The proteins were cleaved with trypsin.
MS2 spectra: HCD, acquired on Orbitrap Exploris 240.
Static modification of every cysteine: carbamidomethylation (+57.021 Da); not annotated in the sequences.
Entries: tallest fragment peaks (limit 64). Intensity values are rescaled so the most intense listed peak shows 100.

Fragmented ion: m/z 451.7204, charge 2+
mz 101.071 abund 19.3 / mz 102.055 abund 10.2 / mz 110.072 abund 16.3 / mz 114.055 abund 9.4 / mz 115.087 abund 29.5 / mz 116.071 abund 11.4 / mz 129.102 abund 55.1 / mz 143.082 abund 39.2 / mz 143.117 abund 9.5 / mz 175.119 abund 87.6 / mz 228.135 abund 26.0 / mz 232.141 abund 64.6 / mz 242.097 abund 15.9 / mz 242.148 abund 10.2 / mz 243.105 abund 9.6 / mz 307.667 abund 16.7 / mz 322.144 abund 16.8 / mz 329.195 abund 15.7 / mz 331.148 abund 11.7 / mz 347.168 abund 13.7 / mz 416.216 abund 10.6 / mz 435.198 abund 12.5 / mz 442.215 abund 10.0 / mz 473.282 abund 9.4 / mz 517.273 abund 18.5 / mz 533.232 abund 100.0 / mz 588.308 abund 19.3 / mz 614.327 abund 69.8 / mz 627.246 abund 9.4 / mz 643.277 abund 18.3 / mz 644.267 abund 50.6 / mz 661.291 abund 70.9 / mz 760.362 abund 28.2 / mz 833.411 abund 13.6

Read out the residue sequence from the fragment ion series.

For precursor m/z 451.7204 and charge 2+: neutral mass 901.426 Da.

y series, C-terminal end first, starting from the mass of water plus a proton (19.018):
y1 175.119: +156.101 = R
y2 232.141: +57.022 = G
y3 347.168: +115.027 = D
y(n) 533.232: +186.064 = a gap consistent with W, or A + D, or E + G
y(n) 661.291: +128.059 = Q
y(n) 760.362: +99.071 = V
From the final y ion to the whole peptide (MH+): 142.07 = tentatively A + A

Start at 1.007 (a proton) and follow the b series from the N-terminus:
b2 143.082: +142.075 = tentatively A + A
b3 242.148: +99.066 = V

Partial sequence: [gap 142.075]VQ[gap 186.064]DGR.

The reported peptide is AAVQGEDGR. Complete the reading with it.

AA weighs 142.074, for the gap of 142.075.
GE weighs 186.064, for the gap of 186.064.
The peptide's calculated mass is 901.425 Da.

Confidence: very strong, 99%
What each peak is: 175.119 = y1; 232.141 = y2; 347.168 = y3; 533.232 = y5; 661.291 = y6; 331.148 = y6^2; 760.362 = y7; 143.082 = b2; 242.148 = b3; 643.277 = y6-H2O; 644.267 = y6-NH3; 322.144 = y6-H2O^2; 115.087 = a2; 228.135 = internal VQ; 101.071 = imm Q; 102.055 = imm E